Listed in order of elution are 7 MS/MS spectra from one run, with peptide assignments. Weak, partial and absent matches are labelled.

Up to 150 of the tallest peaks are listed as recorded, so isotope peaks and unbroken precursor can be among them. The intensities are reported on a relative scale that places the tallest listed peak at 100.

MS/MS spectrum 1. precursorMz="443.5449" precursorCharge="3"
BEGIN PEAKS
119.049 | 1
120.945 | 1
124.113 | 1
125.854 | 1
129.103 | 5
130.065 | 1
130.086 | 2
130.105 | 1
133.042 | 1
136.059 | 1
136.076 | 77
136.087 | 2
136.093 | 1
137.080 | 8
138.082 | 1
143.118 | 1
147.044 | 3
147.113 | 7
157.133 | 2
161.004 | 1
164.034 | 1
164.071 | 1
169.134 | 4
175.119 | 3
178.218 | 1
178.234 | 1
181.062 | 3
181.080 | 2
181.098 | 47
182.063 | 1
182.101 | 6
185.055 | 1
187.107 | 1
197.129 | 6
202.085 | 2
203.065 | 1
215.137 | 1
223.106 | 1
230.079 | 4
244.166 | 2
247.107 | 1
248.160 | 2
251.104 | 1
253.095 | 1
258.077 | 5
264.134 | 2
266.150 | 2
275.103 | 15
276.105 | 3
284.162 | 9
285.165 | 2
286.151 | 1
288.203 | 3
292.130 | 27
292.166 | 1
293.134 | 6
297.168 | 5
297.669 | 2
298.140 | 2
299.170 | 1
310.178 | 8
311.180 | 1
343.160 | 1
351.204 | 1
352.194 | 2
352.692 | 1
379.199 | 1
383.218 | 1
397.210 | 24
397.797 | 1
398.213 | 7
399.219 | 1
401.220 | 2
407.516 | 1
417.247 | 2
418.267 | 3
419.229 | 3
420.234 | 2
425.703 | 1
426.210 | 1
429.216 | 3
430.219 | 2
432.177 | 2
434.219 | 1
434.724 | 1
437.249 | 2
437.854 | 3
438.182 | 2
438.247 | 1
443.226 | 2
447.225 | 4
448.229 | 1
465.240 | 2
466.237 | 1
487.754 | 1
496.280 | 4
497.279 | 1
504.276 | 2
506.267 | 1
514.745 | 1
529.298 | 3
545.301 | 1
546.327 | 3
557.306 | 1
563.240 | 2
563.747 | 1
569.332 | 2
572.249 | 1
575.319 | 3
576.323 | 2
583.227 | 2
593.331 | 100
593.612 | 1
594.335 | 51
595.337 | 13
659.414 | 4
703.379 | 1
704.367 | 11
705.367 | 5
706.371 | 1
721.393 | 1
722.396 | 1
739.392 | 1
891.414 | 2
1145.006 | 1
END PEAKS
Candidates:
* ALDHEEESELR as its M+1 isotope 75%
* other 25%
Peak assignments: 175.119 (y(1)), 288.203 (y(2)), 417.247 (y(3)), 504.276 (y(4)), 891.414 (y(7)), 514.745 (y(8)^2+), 572.249 (y(9)^2+), 136.093 (y(2)-NH3^2+), 563.240 (y(9)-H2O^2+), 157.133 (a(2)), 563.747 (y(9)-H2O^2+ iso1)

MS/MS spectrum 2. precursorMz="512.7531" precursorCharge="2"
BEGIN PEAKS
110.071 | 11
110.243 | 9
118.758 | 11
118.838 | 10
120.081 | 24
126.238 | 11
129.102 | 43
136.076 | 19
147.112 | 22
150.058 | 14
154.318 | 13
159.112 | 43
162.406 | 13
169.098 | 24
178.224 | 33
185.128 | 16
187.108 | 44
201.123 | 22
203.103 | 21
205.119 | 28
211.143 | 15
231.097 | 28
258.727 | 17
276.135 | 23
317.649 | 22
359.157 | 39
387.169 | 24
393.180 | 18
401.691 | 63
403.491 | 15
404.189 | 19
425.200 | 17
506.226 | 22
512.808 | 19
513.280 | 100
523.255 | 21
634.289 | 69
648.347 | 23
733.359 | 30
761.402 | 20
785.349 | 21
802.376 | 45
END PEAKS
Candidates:
* TEQFQVSVS 99%
Modified residues: none
Formula: C44H69N11O17
Theoretical neutral mass: 1023.4873 Da
Matched intensity: 34%
Protein: Inter-alpha-trypsin inhibitor heavy chain H4 (ITIH4, Q3T052)
Residues the ladder does not order: T1-E2, V8-S9
Peak assignments: 205.119 (y(2)), 231.097 (b(2)), 359.157 (b(3)), 506.226 (b(4)), 634.289 (b(5)), 733.359 (b(6)), 187.108 (y(2)-H2O), 648.347 (y(6)-H2O), 802.376 (b(7)-H2O), 203.103 (a(2)), 120.081 (imm F)

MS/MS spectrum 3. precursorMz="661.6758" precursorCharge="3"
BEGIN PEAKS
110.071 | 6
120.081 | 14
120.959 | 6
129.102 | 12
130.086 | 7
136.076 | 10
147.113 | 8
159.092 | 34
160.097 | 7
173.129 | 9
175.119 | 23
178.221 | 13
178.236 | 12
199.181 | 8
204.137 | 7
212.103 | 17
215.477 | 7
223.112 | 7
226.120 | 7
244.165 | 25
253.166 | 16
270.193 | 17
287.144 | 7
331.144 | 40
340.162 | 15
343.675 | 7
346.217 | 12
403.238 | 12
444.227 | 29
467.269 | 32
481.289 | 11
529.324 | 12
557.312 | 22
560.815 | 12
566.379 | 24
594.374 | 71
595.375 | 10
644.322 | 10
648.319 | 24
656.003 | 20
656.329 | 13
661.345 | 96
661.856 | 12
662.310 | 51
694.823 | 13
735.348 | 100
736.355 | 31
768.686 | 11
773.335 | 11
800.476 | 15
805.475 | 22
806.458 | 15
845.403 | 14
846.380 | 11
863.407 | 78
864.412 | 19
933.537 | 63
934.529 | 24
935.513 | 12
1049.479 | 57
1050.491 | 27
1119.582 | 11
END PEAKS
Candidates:
* LRPNLPNQWQSC(cam)EALR as its M+1 isotope 99%
Modified residues: carbamidomethylation on C12
Formula: C85H136N28O25S
Theoretical neutral mass: 1980.9952 Da
Matched intensity: 63%
Protein: Activin receptor type-1C (Acvr1c, Q8K348)
Residues the ladder does not order: L1-R2, P3-N4, C12-L15
Peak assignments: 175.119 (y(1)), 648.319 (y(5)), 735.348 (y(6)), 863.407 (y(7)), 1049.479 (y(8)), 694.823 (y(11)^2+), 270.193 (b(2)), 481.289 (b(4)), 594.374 (b(5)), 346.217 (b(6)^2+), 805.475 (b(7)), 403.238 (b(7)^2+), 933.537 (b(8)), 467.269 (b(8)^2+), 845.403 (y(7)-H2O), 846.380 (y(7)-NH3), 253.166 (b(2)-NH3), 566.379 (a(5)), 661.345 (precursor^3+), 212.103 (internal-PN), 340.162 (internal-PNQ), 159.092 (imm W), 160.097 (imm W iso1), 595.375 (b(5) iso1), 736.355 (y(6) iso1), 864.412 (y(7) iso1), 1050.491 (y(8) iso1)

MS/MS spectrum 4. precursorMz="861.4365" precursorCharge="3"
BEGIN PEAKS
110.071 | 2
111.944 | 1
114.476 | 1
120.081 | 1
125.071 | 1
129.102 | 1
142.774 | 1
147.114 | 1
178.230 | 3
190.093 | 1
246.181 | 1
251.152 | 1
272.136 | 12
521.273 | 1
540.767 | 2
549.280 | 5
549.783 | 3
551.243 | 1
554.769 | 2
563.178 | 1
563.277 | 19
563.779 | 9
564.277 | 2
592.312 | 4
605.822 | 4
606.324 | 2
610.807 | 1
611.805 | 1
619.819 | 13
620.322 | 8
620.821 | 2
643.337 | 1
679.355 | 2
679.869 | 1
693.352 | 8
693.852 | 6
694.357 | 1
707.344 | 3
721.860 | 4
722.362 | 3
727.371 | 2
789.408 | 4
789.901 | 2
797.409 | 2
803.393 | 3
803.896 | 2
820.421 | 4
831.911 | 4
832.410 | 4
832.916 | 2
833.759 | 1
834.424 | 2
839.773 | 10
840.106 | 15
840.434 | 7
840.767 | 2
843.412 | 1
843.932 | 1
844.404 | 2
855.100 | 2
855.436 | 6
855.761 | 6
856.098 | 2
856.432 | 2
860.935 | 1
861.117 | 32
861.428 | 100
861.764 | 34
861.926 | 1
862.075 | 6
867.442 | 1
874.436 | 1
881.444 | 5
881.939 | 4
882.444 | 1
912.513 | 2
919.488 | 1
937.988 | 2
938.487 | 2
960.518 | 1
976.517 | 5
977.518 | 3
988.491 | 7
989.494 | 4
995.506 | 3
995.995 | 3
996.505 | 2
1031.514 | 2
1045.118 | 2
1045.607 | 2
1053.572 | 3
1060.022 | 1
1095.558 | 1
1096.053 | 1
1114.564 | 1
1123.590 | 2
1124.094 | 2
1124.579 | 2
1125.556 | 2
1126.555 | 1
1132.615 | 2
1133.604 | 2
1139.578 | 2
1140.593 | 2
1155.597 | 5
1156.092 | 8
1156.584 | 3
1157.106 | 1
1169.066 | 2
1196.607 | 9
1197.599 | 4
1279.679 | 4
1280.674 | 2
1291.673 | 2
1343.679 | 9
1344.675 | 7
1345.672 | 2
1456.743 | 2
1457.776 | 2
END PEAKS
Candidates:
* RN(deam)GVGLEFNHLFGYGVLDAGAM(ox)VK as its M+1 isotope 90%
Modified residues: deamidation on N2 and oxidation on M22
Formula: C116H177N31O34S
Theoretical neutral mass: 2580.2795 Da
Matched intensity: 50%
Protein: Neuroendocrine convertase 2 (Pcsk2, P21661)
Residues the ladder does not order: R1-N2, G3-E7, G20-M22
Peak assignments: 147.114 (y(1)), 246.181 (y(2)), 521.273 (y(5)), 592.312 (y(6)), 707.344 (y(7)), 820.421 (y(8)), 919.488 (y(9)), 976.517 (y(10)), 1139.578 (y(11)), 1196.607 (y(12)), 1343.679 (y(13)), 1456.743 (y(14)), 797.409 (y(15)^2+), 1155.597 (y(22)^2+), 272.136 (b(2)), 727.371 (b(7)), 874.436 (b(8)), 988.491 (b(9)), 1125.556 (b(10)), 563.277 (b(10)^2+), 619.819 (b(11)^2+), 693.352 (b(12)^2+), 721.860 (b(13)^2+), 803.393 (b(14)^2+), 831.911 (b(15)^2+), 881.444 (b(16)^2+), 937.988 (b(17)^2+), 995.506 (b(18)^2+), 129.102 (y(1)-H2O), 912.513 (y(10)-CH4SO), 1279.679 (y(13)-CH4SO), 1123.590 (y(22)-CH4SO^2+), 554.769 (b(10)-NH3^2+), 610.807 (b(11)-H2O^2+), 839.773 (precursor-CH4SO^3+), 855.100 (precursor-H2O^3+), 855.436 (precursor-NH3^3+), 251.152 (internal-HL), 110.071 (imm H), 120.081 (imm F), 563.779 (b(10)^2+ iso1), 564.277 (b(10)^2+ iso2), 620.322 (b(11)^2+ iso1), 620.821 (b(11)^2+ iso2), 693.852 (b(12)^2+ iso1), 694.357 (b(12)^2+ iso2), 722.362 (b(13)^2+ iso1), 803.896 (b(14)^2+ iso1), 832.410 (b(15)^2+ iso1), 832.916 (b(15)^2+ iso2), 840.106 (precursor-CH4SO^3+ iso1), 840.434 (precursor-CH4SO^3+ iso2), 840.767 (precursor-CH4SO^3+ iso3), 881.939 (b(16)^2+ iso1), 882.444 (b(16)^2+ iso2), 938.487 (b(17)^2+ iso1), 977.518 (y(10) iso1), 989.494 (b(9) iso1), 1124.094 (y(22)-CH4SO^2+ iso1), 1126.555 (b(10) iso1), 1156.092 (y(22)^2+ iso1), 1156.584 (y(22)^2+ iso2), 1280.674 (y(13)-CH4SO iso1), 1344.675 (y(13) iso1), 1345.672 (y(13) iso2)

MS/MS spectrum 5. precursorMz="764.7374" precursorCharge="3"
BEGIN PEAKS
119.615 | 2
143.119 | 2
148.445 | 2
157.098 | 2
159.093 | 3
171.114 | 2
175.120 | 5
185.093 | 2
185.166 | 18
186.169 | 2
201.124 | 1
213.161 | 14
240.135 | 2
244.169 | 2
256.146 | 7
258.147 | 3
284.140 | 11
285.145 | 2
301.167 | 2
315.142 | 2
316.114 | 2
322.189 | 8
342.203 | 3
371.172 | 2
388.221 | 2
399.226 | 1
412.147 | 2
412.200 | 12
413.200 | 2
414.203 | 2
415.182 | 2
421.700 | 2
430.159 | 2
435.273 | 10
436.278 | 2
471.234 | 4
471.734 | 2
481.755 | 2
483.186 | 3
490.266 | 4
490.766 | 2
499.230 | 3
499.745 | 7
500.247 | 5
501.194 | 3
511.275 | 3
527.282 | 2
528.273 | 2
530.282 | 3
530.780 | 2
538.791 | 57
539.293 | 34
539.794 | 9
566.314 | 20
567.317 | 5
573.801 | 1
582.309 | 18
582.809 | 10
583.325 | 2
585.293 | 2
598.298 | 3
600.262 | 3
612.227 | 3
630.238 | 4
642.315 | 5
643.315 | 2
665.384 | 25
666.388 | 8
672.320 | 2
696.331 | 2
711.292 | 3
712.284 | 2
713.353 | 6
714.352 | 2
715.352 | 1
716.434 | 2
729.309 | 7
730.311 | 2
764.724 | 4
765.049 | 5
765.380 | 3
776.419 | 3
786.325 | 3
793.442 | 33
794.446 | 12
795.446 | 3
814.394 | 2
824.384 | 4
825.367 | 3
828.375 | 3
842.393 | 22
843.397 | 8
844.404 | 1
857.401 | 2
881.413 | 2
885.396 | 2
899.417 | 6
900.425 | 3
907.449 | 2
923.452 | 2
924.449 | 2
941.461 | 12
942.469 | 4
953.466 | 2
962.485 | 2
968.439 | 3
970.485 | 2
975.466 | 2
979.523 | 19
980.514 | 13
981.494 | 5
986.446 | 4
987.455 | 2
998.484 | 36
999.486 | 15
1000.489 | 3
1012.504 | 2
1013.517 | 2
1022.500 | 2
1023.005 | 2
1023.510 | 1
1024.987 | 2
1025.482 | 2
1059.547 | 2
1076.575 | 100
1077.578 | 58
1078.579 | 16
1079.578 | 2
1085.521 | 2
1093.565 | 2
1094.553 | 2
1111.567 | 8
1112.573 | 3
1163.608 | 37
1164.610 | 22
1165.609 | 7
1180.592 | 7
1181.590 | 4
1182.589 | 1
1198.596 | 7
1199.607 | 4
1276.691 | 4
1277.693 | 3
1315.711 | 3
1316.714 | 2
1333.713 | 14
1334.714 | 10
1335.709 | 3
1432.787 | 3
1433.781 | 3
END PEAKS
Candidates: not identified

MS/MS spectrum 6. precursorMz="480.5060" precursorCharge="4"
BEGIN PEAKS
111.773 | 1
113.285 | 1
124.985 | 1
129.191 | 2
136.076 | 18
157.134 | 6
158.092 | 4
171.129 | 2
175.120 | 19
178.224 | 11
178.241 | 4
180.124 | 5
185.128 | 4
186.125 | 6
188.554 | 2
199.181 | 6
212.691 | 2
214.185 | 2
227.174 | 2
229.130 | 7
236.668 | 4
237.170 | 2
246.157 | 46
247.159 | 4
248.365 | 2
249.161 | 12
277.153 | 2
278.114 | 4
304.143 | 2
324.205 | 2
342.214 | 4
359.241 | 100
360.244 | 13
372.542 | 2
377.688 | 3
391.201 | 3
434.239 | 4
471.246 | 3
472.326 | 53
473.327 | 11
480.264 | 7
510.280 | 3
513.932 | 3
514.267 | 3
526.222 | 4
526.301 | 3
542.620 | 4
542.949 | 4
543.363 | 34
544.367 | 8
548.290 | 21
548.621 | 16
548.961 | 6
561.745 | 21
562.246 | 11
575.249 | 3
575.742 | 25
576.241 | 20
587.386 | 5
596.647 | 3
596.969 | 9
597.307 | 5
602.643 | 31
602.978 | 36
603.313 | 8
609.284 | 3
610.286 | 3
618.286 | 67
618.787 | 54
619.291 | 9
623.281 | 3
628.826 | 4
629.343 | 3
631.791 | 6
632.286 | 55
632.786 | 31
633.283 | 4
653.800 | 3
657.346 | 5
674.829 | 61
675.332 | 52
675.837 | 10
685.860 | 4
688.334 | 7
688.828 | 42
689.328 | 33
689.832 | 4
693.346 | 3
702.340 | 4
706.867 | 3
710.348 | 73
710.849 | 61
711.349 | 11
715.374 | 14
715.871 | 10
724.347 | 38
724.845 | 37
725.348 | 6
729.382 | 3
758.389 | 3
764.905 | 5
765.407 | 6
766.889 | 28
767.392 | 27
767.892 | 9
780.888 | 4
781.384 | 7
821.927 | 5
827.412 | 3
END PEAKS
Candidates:
* LYNVEATSYALLALLAR with a calcium ion in place of two protons (+37.947 Da) (unlocalised) 90%
Protein: Complement C3 (C3, Q2UVX4)
Peak assignments: 175.120 (y(1)), 246.157 (y(2)), 359.241 (y(3)), 180.124 (y(3)^2+), 472.326 (y(4)), 236.668 (y(4)^2+), 543.363 (y(5)), 715.374 (y(13)^2+), 764.905 (y(14)^2+), 821.927 (y(15)^2+), 277.153 (b(2)), 391.201 (b(3)), 158.092 (y(1)-NH3), 229.130 (y(2)-NH3), 342.214 (y(3)-NH3), 706.867 (y(13)-NH3^2+), 249.161 (a(2)), 136.076 (imm Y), 237.170 (y(4)^2+ iso1), 247.159 (y(2) iso1), 360.244 (y(3) iso1), 473.327 (y(4) iso1), 544.367 (y(5) iso1), 715.871 (y(13)^2+ iso1), 765.407 (y(14)^2+ iso1)

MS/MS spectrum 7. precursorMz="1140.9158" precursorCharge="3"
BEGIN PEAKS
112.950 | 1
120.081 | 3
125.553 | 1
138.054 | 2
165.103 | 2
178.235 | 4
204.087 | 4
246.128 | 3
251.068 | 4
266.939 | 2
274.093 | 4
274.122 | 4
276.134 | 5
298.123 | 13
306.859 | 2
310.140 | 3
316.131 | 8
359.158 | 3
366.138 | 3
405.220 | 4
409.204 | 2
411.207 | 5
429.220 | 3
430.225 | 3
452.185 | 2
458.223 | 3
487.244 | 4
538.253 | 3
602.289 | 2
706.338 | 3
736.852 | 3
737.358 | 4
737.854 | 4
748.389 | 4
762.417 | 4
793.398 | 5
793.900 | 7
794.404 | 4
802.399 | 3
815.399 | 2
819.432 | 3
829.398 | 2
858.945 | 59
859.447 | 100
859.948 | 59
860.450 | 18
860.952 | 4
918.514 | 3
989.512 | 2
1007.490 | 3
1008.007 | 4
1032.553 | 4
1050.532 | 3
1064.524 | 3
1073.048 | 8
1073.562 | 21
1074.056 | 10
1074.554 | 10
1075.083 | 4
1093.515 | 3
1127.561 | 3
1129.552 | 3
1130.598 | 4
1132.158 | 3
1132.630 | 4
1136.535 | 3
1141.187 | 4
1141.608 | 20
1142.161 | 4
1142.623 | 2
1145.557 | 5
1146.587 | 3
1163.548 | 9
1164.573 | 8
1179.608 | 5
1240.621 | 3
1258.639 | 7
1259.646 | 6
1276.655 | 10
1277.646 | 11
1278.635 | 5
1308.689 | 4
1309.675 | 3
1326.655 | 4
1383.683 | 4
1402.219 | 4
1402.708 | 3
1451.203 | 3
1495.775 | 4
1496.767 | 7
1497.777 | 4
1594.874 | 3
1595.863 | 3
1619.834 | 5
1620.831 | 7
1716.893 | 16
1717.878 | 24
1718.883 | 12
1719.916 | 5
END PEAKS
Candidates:
* GTEAVGSTFLEAIPMSLPPDVEFNRPFLC(cam)IL 90%
Modified residues: carbamidomethylation on C29
Formula: C156H242N36O46S2
Theoretical neutral mass: 3419.7145 Da
Matched intensity: 55%
Protein: Alpha-1-antiproteinase (SERPINA1, P34955)
Residues the ladder does not order: G1-A4, G6-S7, T8-A12, P14-L17, P19-V21, E22-F23, P26-L28, C29-L31
Peak assignments: 405.220 (y(3)), 762.417 (y(6)), 918.514 (y(7)), 1032.553 (y(8)), 1308.689 (y(10)), 1619.834 (y(13)), 1716.893 (y(14)), 858.945 (y(14)^2+), 1073.048 (y(18)^2+), 359.158 (b(4)), 458.223 (b(5)), 602.289 (b(7)), 1163.548 (b(12)), 1276.655 (b(13)), 1064.524 (y(18)-NH3^2+), 1277.646 (y(22)-NH3^2+), 1145.557 (b(12)-H2O), 1258.639 (b(13)-H2O), 298.123 (internal-PMS-H2O), 310.140 (internal-PPD), 316.131 (internal-PMS), 429.220 (internal-IPMS), 538.253 (internal-PPDVE), 120.081 (imm F), 859.447 (y(14)^2+ iso1), 859.948 (y(14)^2+ iso2), 860.450 (y(14)^2+ iso3), 1259.646 (b(13)-H2O iso1), 1620.831 (y(13) iso1)

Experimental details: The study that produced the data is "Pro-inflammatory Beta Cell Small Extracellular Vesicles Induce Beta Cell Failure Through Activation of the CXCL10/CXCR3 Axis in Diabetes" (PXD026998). The sample was taken from Mus musculus. The sample: strain: MIN6; material: small extracellular vesicles from beta cells. The sample was digested using trypsin. The measurements used Orbitrap Fusion Lumos as the mass spectrometer and HCD for fragmentation.